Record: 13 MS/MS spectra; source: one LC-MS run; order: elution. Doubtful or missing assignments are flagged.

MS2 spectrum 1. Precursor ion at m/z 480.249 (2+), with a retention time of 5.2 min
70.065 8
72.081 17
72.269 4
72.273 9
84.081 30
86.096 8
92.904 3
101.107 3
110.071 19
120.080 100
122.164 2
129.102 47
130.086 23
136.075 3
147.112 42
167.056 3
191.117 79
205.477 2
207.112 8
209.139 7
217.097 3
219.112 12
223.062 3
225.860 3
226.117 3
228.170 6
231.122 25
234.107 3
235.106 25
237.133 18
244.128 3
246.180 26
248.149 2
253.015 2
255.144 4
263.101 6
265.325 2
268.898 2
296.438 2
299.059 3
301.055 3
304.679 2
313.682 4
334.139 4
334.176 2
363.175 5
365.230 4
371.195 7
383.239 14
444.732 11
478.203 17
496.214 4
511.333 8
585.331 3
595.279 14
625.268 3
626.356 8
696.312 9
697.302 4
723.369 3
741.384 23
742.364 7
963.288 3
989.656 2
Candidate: AFDDKHVK
Chance of being right: 99%
Protein: Uncharacterized protein (NITMOv2_0568, A0A0K2G824)
Protein positions: 68-75
Taxon: Nitrospira moscoviensis
Identified fragments: 147.11 is y1, 246.18 is y2, 383.24 is y3, 511.33 is y4, 626.36 is y5, 313.68 is y5^2+, 741.38 is y6, 371.20 is y6^2+, 444.73 is y7^2+, 219.11 is b2, 334.14 is b3, 129.10 is y1-H2O, 130.09 is y1-NH3, 228.17 is y2-H2O, 365.23 is y3-H2O, 304.68 is y5-H2O^2+, 723.37 is y6-H2O, 696.31 is b6-H2O, 191.12 is a2, 209.14 is internal-HV-CO, 235.11 is internal-FD-CO, 237.13 is internal-HV, 244.13 is internal-DK, 263.10 is internal-FD, 496.21 is internal-DDKH, 72.08 is immonium V, 84.08 is immonium K-NH3, 101.11 is immonium K, 110.07 is immonium H, 120.08 is immonium F

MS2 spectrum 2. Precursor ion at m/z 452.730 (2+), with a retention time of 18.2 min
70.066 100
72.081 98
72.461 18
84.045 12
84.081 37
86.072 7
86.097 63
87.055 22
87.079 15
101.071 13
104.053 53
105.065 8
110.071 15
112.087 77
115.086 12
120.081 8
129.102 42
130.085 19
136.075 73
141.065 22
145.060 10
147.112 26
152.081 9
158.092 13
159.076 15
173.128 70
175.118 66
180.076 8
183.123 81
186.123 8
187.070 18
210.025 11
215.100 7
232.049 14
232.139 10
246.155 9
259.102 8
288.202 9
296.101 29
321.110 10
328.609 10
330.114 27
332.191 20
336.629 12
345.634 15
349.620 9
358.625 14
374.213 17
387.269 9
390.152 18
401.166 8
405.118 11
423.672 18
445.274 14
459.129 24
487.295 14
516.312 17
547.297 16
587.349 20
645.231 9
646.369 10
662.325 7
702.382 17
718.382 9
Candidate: ADMAAIGQK
Chance of being right: 95%
Protein: Putative Cytochrome c (NITMOv2_0738, A0A0K2G8I9)
Protein positions: 72-80
Taxon: Nitrospira moscoviensis
Identified fragments: 147.11 is y1, 332.19 is y3, 445.27 is y4, 516.31 is y5, 587.35 is y6, 718.38 is y7, 187.07 is b2, 129.10 is y1-H2O, 130.09 is y1-NH3, 159.08 is a2, 84.05 is immonium Q-NH3, 84.08 is immonium K-NH3, 86.10 is immonium L/I, 101.07 is immonium Q, 104.05 is immonium M

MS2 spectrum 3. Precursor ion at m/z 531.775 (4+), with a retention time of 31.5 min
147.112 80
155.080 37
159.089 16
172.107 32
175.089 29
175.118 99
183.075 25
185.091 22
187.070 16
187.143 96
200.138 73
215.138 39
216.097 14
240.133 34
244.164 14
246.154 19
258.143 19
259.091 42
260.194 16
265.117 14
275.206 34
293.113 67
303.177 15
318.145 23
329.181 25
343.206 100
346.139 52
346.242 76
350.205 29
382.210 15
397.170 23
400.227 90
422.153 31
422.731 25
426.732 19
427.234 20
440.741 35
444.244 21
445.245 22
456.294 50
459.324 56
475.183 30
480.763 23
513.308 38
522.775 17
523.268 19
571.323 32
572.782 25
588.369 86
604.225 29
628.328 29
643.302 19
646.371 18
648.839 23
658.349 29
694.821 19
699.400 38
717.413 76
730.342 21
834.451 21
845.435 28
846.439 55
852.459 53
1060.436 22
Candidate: EKIDAAPSNTKDPPSDLPAR at M+2
Chance of being right: 90%
Protein: Uncharacterized protein (NITMOv2_3342, A0A0K2GFJ7)
Protein positions: 21-40
Taxon: Nitrospira moscoviensis
Identified fragments: 175.12 is y1, 246.15 is y2, 343.21 is y3, 172.11 is y3^2+, 456.29 is y4, 571.32 is y5, 658.35 is y6, 852.46 is y8, 426.73 is y8^2+, 258.14 is b2, 628.33 is b6, 834.45 is y8-H2O, 240.13 is b2-H2O, 397.17 is internal-DPPS, 643.30 is internal-PSNTKD, 427.23 is y8^2+ isotope

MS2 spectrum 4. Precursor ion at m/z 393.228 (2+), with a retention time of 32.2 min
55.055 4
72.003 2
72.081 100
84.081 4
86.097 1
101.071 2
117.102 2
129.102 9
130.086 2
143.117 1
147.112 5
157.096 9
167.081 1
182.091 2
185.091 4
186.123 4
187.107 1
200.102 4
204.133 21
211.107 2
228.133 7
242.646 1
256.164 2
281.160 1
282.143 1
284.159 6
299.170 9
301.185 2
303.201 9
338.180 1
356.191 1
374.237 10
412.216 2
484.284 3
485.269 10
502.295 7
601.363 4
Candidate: (fo)-GVVQAVGK
Chance of being right: 90%
Protein: Co-chaperonin GroES (groS, A0A0K2GAU8)
Protein positions: 50-57
Taxon: Nitrospira moscoviensis
Identified fragments: 147.11 is y1, 204.13 is y2, 303.20 is y3, 374.24 is y4, 502.30 is y5, 601.36 is y6, 301.19 is y6^2+, 185.09 is b2, 284.16 is b3, 412.22 is b4, 129.10 is y1-H2O, 130.09 is y1-NH3, 186.12 is y2-H2O, 187.11 is y2-NH3, 485.27 is y5-NH3, 167.08 is b2-H2O, 157.10 is a2, 256.16 is a3, 200.10 is internal-QA, 228.13 is internal-VQ, 299.17 is internal-VQA, 356.19 is internal-QAVG, 72.08 is immonium V, 84.08 is immonium K-NH3, 101.07 is immonium Q

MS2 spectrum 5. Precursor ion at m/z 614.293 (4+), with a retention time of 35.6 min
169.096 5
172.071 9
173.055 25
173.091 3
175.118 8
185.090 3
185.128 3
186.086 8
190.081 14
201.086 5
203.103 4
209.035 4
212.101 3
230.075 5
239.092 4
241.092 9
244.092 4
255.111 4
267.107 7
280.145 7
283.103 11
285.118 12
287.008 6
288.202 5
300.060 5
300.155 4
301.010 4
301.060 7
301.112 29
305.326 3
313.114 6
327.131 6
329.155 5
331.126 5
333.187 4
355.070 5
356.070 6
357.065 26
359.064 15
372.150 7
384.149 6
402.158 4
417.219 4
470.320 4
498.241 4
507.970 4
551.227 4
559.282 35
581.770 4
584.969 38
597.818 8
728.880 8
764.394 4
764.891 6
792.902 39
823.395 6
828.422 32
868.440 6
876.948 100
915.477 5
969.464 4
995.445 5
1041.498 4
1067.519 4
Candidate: N(deam)GQAGDGTPAGAANRVEEAKPEASR
Chance of being right: 85%
Protein: RND efflux system, membrane fusion protein (NITMOv2_0024, A0A0K2G6A9)
Protein positions: 388-412
Taxon: Nitrospira moscoviensis
Identified fragments: 175.12 is y1, 333.19 is y3, 559.28 is y5, 280.15 is y5^2+, 728.88 is y13^2+, 764.39 is y14^2+, 792.90 is y15^2+, 828.42 is y16^2+, 876.95 is y17^2+, 584.97 is y17^3+, 173.06 is b2, 301.11 is b3, 372.15 is b4, 868.44 is y17-NH3^2+, 283.10 is b3-H2O, 169.10 is internal-PA, 173.09 is internal-EA-CO, 186.09 is internal-GQ, 201.09 is internal-EA, 230.08 is internal-GDG, 244.09 is internal-AGD, 331.13 is internal-GDGT, 764.89 is y14^2+ isotope

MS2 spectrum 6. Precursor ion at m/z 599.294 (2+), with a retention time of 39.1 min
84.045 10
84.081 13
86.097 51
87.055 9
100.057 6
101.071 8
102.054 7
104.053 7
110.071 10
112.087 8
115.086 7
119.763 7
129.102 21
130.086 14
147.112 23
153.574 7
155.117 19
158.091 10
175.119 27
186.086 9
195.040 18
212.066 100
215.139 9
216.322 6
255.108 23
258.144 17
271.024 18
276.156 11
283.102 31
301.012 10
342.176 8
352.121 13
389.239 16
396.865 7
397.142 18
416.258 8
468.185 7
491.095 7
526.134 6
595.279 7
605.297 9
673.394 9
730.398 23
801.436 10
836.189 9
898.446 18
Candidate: N(-nh3)NANAGGNILEK
Chance of being right: 35%
Alternative assignments: NN(-nh3)ANAGGNILEK, probability 35%
Positional isomers that this scan does not fully resolve.
Identified fragments under the best match: 147.11 is y1, 276.16 is y2, 389.24 is y3, 673.39 is y6, 730.40 is y7, 801.44 is y8, 212.07 is b2, 283.10 is b3, 397.14 is b4, 468.19 is b5, 129.10 is y1-H2O, 130.09 is y1-NH3, 258.14 is y2-H2O, 898.45 is y9-NH3, 195.04 is b2-NH3, 255.11 is a3, 158.09 is internal-NA-CO, 186.09 is internal-NA, 342.18 is internal-GGNI, 84.05 is immonium E-H2O, 84.08 is immonium K-NH3, 86.10 is immonium L/I, 87.06 is immonium N, 102.05 is immonium E

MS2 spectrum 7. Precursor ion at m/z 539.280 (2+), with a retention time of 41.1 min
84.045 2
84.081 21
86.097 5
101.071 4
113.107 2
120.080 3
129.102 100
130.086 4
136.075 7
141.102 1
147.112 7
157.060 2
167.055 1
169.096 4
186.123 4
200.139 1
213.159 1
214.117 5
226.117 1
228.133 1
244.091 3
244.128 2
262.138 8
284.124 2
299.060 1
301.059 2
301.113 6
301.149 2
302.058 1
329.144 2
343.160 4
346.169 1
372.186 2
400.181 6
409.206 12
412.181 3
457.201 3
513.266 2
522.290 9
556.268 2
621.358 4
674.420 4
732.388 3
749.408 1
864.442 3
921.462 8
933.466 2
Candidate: (cam)-VGDQVLFDK
Chance of being right: 90%
Protein: Co-chaperonin GroES (groS, A0A0K2GAU8)
Protein positions: 64-72
Taxon: Nitrospira moscoviensis
Identified fragments: 147.11 is y1, 262.14 is y2, 409.21 is y3, 522.29 is y4, 621.36 is y5, 749.41 is y6, 864.44 is y7, 921.46 is y8, 214.12 is b2, 329.14 is b3, 457.20 is b4, 556.27 is b5, 130.09 is y1-NH3, 244.13 is y2-H2O, 732.39 is y6-NH3, 129.10 is a1, 186.12 is a2, 301.15 is a3, 200.14 is internal-QV-CO, 213.16 is internal-VL, 228.13 is internal-QV, 244.09 is internal-DQ, 301.11 is internal-GDQ, 343.16 is internal-DQV, 400.18 is internal-GDQV, 84.05 is immonium Q-NH3, 84.08 is immonium K-NH3, 86.10 is immonium L/I, 101.07 is immonium Q, 120.08 is immonium F

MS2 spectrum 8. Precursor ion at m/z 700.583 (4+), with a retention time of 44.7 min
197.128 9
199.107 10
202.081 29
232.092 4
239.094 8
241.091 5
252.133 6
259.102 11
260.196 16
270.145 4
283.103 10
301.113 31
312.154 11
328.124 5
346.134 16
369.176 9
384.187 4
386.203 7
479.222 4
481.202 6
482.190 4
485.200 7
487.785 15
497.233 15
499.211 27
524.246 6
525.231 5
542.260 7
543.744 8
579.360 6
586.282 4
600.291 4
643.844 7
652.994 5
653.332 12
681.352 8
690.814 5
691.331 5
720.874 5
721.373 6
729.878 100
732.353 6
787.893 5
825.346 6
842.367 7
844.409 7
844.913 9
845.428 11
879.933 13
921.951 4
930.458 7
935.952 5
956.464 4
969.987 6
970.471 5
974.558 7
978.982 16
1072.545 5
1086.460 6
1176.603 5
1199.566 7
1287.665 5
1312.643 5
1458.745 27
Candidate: NSGSPVN(deam)GQPTANDPGQSDARGESTLLK at M+1
Chance of being right: 85%
Alternative assignments: NSGSPVNGQ(deam)PTANDPGQSDARGESTLLK at M+1, probability 5%
Protein: Uncharacterized protein (NITMOv2_0568, A0A0K2G824)
Protein positions: 38-65
Taxon: Nitrospira moscoviensis
Identified fragments under the best match: 260.20 is y2, 974.56 is y9, 487.79 is y9^2+, 1176.60 is y11, 681.35 is y13^2+, 1458.75 is y14, 729.88 is y14^2+, 844.41 is y16^2+, 879.93 is y17^2+, 930.46 is y18^2+, 978.98 is y19^2+, 652.99 is y19^3+, 202.08 is b2, 259.10 is b3, 346.13 is b4, 542.26 is b6, 842.37 is b9, 1072.55 is y10-NH3, 1287.67 is y12-NH3, 643.84 is y12-H2O^2+, 720.87 is y14-H2O^2+, 721.37 is y14-NH3^2+, 921.95 is y18-NH3^2+, 969.99 is y19-H2O^2+, 970.47 is y19-NH3^2+, 241.09 is b3-H2O, 328.12 is b4-H2O, 524.25 is b6-H2O, 525.23 is b6-NH3, 825.35 is b9-NH3, 197.13 is internal-PV, 199.11 is internal-PT, 232.09 is internal-SGS, 252.13 is internal-PTA-H2O, 270.15 is internal-PTA, 301.11 is internal-N(deam)GQ, 312.15 is internal-PVN(deam), 369.18 is internal-PVN(deam)G, 384.19 is internal-GQPT, 485.20 is internal-PGQSD, 497.23 is internal-PVN(deam)GQ, 499.21 is internal-PTAND, 653.33 is y19^3+ isotope, 844.91 is y16^2+ isotope

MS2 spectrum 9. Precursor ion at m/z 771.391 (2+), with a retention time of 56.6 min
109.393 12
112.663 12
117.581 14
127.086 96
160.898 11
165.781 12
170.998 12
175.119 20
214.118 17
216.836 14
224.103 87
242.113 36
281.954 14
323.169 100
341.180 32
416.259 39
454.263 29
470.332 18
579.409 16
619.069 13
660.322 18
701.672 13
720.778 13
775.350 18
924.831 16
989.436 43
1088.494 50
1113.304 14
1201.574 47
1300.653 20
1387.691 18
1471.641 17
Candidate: (cam)-PSVLVVDDEDQIR
Chance of being right: 80%
Identified fragments: 175.12 is y1, 416.26 is y3, 660.32 is y5, 775.35 is y6, 989.44 is y8, 1088.49 is y9, 1201.57 is y10, 1300.65 is y11, 1387.69 is y12, 242.11 is b2, 341.18 is b3, 454.26 is b4, 224.10 is b2-H2O, 323.17 is b3-H2O, 127.09 is a1, 214.12 is a2

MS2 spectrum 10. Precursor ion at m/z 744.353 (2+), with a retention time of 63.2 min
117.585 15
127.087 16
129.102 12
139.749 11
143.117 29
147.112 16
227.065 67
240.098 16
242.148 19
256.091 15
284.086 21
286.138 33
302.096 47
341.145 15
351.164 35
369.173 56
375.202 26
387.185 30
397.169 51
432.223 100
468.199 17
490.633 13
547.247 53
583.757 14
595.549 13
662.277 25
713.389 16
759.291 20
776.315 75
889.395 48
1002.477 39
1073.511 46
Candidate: EDGIALINN(deam)DGPMK
Chance of being right: 98%
Protein: 2-oxoglutarate:ferredoxin oxidoreductase, gamma subunit (forC, A0A0K2G856)
Protein positions: 97-110
Taxon: Nitrospira moscoviensis
Identified fragments: 147.11 is y1, 375.20 is y3, 432.22 is y4, 547.25 is y5, 662.28 is y6, 776.32 is y7, 889.40 is y8, 1002.48 is y9, 1073.51 is y10, 302.10 is b3, 129.10 is y1-H2O, 759.29 is y7-NH3, 227.07 is b2-H2O, 284.09 is b3-H2O, 397.17 is b4-H2O, 468.20 is b5-H2O, 242.15 is internal-GIA, 286.14 is internal-DGI

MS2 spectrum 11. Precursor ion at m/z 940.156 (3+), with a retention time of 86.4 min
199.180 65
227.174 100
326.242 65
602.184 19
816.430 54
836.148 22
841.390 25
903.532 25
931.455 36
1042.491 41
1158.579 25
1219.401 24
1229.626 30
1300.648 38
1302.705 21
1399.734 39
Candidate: ILVLTSYAEDNTVVAAVQN(deam)GAHGYALK
Chance of being right: 90%
Protein: Transcriptional regulatory protein DevR (DosR) (devR, A0A0K2G7Q0)
Protein positions: 82-108
Taxon: Nitrospira moscoviensis
Identified fragments: 816.43 is y8, 931.46 is y9, 1158.58 is y11, 1229.63 is y12, 1300.65 is y13, 1399.73 is y14, 227.17 is b2, 326.24 is b3, 1042.49 is y10-NH3, 199.18 is a2

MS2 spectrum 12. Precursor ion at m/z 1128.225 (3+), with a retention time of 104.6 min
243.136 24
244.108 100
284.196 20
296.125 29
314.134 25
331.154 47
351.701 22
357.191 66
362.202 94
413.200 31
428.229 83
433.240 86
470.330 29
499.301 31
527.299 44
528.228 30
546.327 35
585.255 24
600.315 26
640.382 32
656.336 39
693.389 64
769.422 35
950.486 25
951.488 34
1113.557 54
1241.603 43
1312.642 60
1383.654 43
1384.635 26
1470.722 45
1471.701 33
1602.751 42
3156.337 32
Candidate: GWIAVIELSNPSEVDGLMSAAQYEQFLASQK at M+1
Chance of being right: 98%
Protein: Glycine cleavage system H protein (gcvH, A0A0K2GBJ0)
Protein positions: 97-127
Taxon: Nitrospira moscoviensis
Identified fragments: 362.20 is y3, 433.24 is y4, 546.33 is y5, 693.39 is y6, 950.49 is y8, 1113.56 is y9, 1241.60 is y10, 1312.64 is y11, 1470.72 is y13, 244.11 is b2, 357.19 is b3, 428.23 is b4, 527.30 is b5, 640.38 is b6, 769.42 is b7, 499.30 is a5, 243.14 is internal-IE, 284.20 is internal-IAV, 296.13 is internal-PSE-H2O, 314.13 is internal-PSE, 413.20 is internal-PSEV, 528.23 is internal-PSEVD, 951.49 is y8 isotope

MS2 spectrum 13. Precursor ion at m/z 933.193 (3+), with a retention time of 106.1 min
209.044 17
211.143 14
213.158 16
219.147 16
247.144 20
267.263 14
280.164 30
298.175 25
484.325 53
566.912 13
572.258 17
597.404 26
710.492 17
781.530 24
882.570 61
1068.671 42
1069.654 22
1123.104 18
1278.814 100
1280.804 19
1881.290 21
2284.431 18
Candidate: FVEGGGTEEATTILLPLSVTALLPVLR at M+1
Chance of being right: 90%
Protein: Polymerase nucleotidyl transferase domain-containing protein (NITMOv2_2392, A0A0K2GDX5)
Protein positions: 151-177
Taxon: Nitrospira moscoviensis
Identified fragments: 484.33 is y4, 597.40 is y5, 710.49 is y6, 781.53 is y7, 882.57 is y8, 1068.67 is y10, 1278.81 is y12, 247.14 is b2, 219.15 is a2, 211.14 is internal-LP, 213.16 is internal-VL, 280.16 is internal-PLS-H2O, 298.18 is internal-PLS

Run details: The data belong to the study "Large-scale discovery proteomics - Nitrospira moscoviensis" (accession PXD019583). Sample species: Nitrospira moscoviensis. Recorded for this sample: run type: fraction series; strain: M-1; genome: NZ_CP011801.1; material: cells; medium: NOB mineral salts medium with nitrite; setting: membrane bioreactor, steady state; extract: soluble protein fraction, high pH reversed-phase fractionated; fraction: high pH fraction 2. The sample was digested using trypsin. Data were collected on Q Exactive.